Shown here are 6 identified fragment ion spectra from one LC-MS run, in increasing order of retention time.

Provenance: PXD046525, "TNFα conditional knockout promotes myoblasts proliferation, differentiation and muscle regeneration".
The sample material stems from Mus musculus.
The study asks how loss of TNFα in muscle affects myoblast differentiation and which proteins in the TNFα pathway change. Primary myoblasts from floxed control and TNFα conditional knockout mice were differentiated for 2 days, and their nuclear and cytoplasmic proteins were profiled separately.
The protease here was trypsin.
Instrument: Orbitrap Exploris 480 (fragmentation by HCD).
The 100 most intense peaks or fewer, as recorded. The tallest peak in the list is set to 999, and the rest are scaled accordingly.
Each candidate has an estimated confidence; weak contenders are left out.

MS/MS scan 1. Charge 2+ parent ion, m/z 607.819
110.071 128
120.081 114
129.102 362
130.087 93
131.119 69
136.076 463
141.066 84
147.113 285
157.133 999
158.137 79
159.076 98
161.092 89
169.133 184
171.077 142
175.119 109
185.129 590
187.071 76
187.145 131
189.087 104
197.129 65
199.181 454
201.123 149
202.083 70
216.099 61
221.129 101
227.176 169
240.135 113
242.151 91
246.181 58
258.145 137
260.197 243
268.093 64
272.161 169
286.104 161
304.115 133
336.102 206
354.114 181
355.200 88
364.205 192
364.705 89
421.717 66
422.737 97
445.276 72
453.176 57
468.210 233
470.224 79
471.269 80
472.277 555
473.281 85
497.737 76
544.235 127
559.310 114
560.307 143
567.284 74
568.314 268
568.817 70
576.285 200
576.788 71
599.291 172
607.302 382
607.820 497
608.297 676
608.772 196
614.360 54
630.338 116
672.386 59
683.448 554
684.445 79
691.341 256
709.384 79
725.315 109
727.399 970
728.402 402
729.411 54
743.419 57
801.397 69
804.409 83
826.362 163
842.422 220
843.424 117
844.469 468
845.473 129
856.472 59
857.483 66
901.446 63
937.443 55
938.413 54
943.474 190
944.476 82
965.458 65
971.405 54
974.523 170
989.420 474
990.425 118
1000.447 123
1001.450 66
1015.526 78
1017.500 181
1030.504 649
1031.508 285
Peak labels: 147.113 y1; 260.197 y2; 472.277 y4; 559.310 y5; 630.338 y6; 727.399 y7; 364.205 y7 2+; 842.422 y8; 421.717 y8 2+; 943.474 y9; 1030.504 y10; 185.129 b2; 272.161 b3; 129.102 y1-H2O; 130.087 y1-NH3; 709.384 y7-H2O; 355.200 b4-H2O; 470.224 b5-H2O; 567.284 b6-H2O; 938.413 b10-NH3; 157.133 a2; 607.820 p 2+; 286.104 int(STD-H2O); 304.115 int(STD); 468.210 int(PASPN(deam)); 158.137 a2 13C; 364.705 y7 2+ 13C; 473.281 y4 13C; 728.402 y7 13C; 729.411 y7 13C2; 843.424 y8 13C; 944.476 y9 13C; 1031.508 y10 13C
Call: ALSTDPASPN(deam)LK (prob. 99%)

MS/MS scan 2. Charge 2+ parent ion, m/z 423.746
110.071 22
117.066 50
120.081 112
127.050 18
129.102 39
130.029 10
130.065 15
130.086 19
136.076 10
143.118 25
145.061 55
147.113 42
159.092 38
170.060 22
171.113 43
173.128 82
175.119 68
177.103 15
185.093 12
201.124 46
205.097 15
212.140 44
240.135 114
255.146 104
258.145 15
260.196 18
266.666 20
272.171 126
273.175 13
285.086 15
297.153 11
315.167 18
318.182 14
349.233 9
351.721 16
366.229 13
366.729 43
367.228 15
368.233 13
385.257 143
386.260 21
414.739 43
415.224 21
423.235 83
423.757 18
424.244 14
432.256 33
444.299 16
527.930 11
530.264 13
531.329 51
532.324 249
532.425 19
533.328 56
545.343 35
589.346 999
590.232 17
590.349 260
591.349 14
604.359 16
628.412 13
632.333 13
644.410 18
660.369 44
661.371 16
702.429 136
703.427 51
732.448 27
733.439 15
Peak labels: 175.119 y1; 272.171 y2; 385.257 y3; 532.324 y4; 266.666 y4 2+; 589.346 y5; 702.429 y6; 351.721 y6 2+; 145.061 b2; 258.145 b3; 315.167 b4; 255.146 y2-NH3; 127.050 b2-H2O; 240.135 b3-H2O; 297.153 b4-H2O; 117.066 a2; 414.739 p-H2O 2+; 143.118 int(LG-CO); 171.113 int(LG); 173.128 int(SL-CO); 177.103 int(GF-CO); 201.124 int(SL); 205.097 int(GF); 318.182 int(LGF); 120.081 imm. F; 273.175 y2 13C; 386.260 y3 13C; 533.328 y4 13C; 590.349 y5 13C; 591.349 y5 13C2; 703.427 y6 13C
Call: GSLGFLPR (prob. 99%)

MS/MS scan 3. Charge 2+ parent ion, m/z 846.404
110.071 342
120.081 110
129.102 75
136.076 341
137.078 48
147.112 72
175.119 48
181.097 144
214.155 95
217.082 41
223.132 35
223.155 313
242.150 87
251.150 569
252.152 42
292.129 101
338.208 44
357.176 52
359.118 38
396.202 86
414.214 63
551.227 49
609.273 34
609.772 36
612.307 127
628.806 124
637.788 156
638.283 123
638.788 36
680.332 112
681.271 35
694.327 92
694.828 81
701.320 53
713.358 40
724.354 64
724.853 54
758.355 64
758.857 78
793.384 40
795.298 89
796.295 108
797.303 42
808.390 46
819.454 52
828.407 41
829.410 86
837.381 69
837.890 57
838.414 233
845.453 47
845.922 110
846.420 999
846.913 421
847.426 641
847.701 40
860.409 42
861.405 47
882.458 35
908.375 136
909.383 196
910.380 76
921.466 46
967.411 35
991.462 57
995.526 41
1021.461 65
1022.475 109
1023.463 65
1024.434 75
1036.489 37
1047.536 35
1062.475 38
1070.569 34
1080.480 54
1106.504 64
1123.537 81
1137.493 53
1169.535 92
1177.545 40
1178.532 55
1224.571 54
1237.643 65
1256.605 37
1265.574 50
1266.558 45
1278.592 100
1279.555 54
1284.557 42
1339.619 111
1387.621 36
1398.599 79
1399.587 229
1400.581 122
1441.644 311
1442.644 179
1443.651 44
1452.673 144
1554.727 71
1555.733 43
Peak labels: 612.307 y6; 713.358 y7; 357.176 y7 2+; 860.409 y8; 991.462 y9; 1106.504 y10; 1177.545 y11; 1278.592 y12; 1441.644 y13; 1554.727 y14; 251.150 b2; 414.214 b3; 701.320 b6; 1080.480 b9; 609.273 b10 2+; 637.788 b11 2+; 1387.621 b12; 694.327 b12 2+; 758.355 b13 2+; 396.202 b3-H2O; 1062.475 b9-H2O; 223.155 a2; 837.381 p-H2O 2+; 214.155 int(IQ-CO); 242.150 int(IQ); 110.071 imm. H; 120.081 imm. F; 136.076 imm. Y; 137.078 imm. Y 13C; 252.152 b2 13C; 609.772 b10 2+ 13C; 694.828 b12 2+ 13C; 758.857 b13 2+ 13C; 1442.644 y13 13C; 1443.651 y13 13C2; 1555.733 y14 13C
Call: HLYTADMFTHGIQSA (prob. 90%)

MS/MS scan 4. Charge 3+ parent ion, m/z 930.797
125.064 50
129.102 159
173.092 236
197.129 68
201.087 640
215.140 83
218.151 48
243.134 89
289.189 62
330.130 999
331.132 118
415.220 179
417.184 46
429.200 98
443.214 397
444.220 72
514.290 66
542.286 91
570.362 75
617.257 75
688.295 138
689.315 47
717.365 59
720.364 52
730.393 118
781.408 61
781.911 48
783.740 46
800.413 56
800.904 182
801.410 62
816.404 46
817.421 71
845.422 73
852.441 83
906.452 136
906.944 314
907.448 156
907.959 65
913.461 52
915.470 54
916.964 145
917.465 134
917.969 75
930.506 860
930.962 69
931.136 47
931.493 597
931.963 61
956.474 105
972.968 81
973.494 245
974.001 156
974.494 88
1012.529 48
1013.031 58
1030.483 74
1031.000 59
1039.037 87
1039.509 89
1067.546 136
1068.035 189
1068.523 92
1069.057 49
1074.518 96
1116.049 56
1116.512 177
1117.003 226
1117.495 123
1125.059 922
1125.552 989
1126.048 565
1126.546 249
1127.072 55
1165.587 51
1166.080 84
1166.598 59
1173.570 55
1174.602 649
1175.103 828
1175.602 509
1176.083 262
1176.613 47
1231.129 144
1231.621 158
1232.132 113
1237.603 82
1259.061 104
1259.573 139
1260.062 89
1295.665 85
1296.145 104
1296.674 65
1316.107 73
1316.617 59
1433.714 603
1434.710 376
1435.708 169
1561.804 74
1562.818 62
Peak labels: 218.151 y2; 289.189 y3; 570.362 y6; 730.393 y7; 845.422 y8; 973.494 y9; 1074.518 y10; 1237.603 y11; 1433.714 y13; 717.365 y13 2+; 1561.804 y14; 781.408 y14 2+; 852.441 y16 2+; 916.964 y17 2+; 1039.037 y19 2+; 1067.546 y20 2+; 1125.059 y21 2+; 1174.602 y22 2+; 1231.129 y23 2+; 1295.665 y24 2+; 201.087 b2; 330.130 b3; 443.214 b4; 542.286 b5; 1031.000 b19 2+; 129.102 y1-H2O; 1116.049 y21-H2O 2+; 1165.587 y22-H2O 2+; 1166.080 y22-NH3 2+; 173.092 a2; 415.220 a4; 514.290 a5; 197.129 int(PV); 215.140 int(EI-CO); 243.134 int(EI); 417.184 int(N(deam)GMI); 331.132 b3 13C; 444.220 b4 13C; 781.911 y14 2+ 13C; 917.465 y17 2+ 13C; 917.969 y17 2+ 13C2; 974.494 y9 13C; 1125.552 y21 2+ 13C; 1126.048 y21 2+ 13C2; 1126.546 y21 2+ 13C3; 1175.103 y22 2+ 13C; 1175.602 y22 2+ 13C2; 1231.621 y23 2+ 13C; 1232.132 y23 2+ 13C2; 1434.710 y13 13C; 1435.708 y13 13C2; 1562.818 y14 13C
Call: AEEIVN(deam)GMIEAAKPVYTQDC(cam)PLAAAK (prob. 99%)

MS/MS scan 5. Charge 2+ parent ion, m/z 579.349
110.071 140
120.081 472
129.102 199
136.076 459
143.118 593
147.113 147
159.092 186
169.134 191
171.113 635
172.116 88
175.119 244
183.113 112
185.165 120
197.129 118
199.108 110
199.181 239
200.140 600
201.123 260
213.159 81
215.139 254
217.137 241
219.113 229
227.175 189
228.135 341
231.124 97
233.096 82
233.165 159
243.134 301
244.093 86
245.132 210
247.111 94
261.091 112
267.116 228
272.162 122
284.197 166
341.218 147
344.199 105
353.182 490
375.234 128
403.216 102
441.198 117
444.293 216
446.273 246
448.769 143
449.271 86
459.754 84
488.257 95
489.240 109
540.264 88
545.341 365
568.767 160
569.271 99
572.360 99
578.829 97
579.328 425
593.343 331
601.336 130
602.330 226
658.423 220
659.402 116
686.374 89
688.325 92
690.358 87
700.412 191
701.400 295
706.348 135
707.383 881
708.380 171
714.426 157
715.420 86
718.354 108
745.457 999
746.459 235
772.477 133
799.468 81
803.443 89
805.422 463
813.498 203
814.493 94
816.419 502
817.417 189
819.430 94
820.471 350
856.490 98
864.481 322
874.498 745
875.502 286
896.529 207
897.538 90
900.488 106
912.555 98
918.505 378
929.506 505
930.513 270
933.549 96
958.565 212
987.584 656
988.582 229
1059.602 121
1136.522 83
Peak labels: 175.119 y1; 444.293 y4; 545.341 y5; 658.423 y6; 745.457 y7; 874.498 y8; 987.584 y9; 171.113 b2; 284.197 b3; 856.490 y8-H2O; 143.118 a2; 272.162 int(LTG); 172.116 b2 13C; 746.459 y7 13C; 875.502 y8 13C; 988.582 y9 13C
Call: AVLESLTGVLR (prob. 99%)

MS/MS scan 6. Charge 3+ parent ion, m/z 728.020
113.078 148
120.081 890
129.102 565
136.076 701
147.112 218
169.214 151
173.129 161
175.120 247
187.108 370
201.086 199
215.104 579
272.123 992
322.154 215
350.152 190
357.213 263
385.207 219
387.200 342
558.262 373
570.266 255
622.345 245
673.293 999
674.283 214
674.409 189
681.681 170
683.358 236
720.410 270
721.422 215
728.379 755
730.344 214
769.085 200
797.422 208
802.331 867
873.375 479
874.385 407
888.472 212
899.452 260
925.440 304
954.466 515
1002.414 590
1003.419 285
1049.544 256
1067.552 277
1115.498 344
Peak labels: 175.120 y1; 387.200 y3; 558.262 y5; 673.293 y6; 802.331 y7; 873.375 y8; 1002.414 y9; 1115.498 y10; 215.104 b2; 272.123 b3; 385.207 b4; 954.466 b9; 1067.552 b10; 1049.544 b10-H2O; 187.108 a2; 357.213 a4; 201.086 int(EA); 683.358 int(PLC(cam)QAL); 874.385 y8 13C; 1003.419 y9 13C
Call: DVGLPLC(cam)QALLEAEN(deam)GNPDR (prob. 99%)